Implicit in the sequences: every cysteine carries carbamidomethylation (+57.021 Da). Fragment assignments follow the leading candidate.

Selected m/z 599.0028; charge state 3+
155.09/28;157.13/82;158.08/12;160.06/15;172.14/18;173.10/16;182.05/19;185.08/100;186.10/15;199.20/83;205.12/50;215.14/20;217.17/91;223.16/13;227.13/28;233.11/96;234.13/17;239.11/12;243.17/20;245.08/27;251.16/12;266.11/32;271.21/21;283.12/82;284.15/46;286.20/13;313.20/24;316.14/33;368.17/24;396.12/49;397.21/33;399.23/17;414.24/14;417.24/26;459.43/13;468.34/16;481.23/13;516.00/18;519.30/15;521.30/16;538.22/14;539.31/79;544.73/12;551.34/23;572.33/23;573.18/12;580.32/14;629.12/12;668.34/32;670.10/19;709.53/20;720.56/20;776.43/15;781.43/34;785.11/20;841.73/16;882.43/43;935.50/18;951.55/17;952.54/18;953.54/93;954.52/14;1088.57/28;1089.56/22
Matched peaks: y1 +K(+8.01) 155.09 | y2 +E 284.15 | y3 +I 397.21 | y4 +A 468.34 | y5 +A 539.31 | y7 +GL 709.53 | y9 +NQ 951.55 | y10 +H 1088.57 | y10^2 544.73 | y12^2 +HI 670.10 | y13^2 +T 720.56 | y14^2 +E 785.11 | y15^2 +L 841.73 | b2 +LL 227.13 | b10^2 572.33 | b11^2 +L 629.12 | y2-H2O 266.11 | y5-H2O 521.30 | a2 199.20 | y10+i 1089.56
Assignment: LLETHIHNQGLAAIEK(+8.01)
Probability correct: 0.99
Alternatives: none in contention
Modifications: a heavy SILAC label on K16
Elemental formula: C73[13C]6H131N21[15N]2O24
Precursor mass error: -0.8 ppm
Matched intensity: 30%
From protein: Cullin-1 (CUL1, Q13616)
Taxon: Homo sapiens

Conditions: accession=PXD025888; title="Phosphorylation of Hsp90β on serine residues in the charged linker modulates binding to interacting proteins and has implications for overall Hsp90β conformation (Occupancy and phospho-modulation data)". The sample analysed here came from Homo sapiens. Acquired on Orbitrap Fusion. Expect fragment mass errors of up to 0.5 m/z.